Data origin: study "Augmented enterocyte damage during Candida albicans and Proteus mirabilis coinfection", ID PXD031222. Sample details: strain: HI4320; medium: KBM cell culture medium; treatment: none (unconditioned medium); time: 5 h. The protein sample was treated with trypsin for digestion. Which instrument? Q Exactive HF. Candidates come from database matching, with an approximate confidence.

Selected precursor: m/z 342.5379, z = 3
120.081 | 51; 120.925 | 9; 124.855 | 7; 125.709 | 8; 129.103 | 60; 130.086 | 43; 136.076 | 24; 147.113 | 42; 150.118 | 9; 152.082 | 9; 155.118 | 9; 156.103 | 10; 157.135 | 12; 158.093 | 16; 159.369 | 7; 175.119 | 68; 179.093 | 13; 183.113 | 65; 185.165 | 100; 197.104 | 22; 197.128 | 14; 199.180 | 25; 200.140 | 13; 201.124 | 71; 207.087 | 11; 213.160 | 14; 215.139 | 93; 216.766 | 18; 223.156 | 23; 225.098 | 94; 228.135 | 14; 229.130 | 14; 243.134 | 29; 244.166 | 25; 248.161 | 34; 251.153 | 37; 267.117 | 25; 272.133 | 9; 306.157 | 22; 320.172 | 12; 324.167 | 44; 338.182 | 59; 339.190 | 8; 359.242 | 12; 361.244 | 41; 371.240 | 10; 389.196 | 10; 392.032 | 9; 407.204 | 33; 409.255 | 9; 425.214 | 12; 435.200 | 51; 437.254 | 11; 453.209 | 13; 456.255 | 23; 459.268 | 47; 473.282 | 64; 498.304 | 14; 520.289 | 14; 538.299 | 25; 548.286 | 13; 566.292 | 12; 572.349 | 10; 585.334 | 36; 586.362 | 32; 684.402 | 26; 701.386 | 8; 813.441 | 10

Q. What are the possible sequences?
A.
* VLEVSHLTK (0.99)

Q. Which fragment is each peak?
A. y1 (147.113); y2 (248.161); y3 (361.244); y4 (498.304); y5 (585.334); y6 (684.402); y7 (813.441); b2 (213.160); y1-H2O (129.103); y1-NH3 (130.086); a2 (185.165)

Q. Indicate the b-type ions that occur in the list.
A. b2.

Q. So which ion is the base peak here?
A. You are looking at a2 at m/z 185.165, which corresponds to the first 2 residues (VL), charge 1+, minus CO.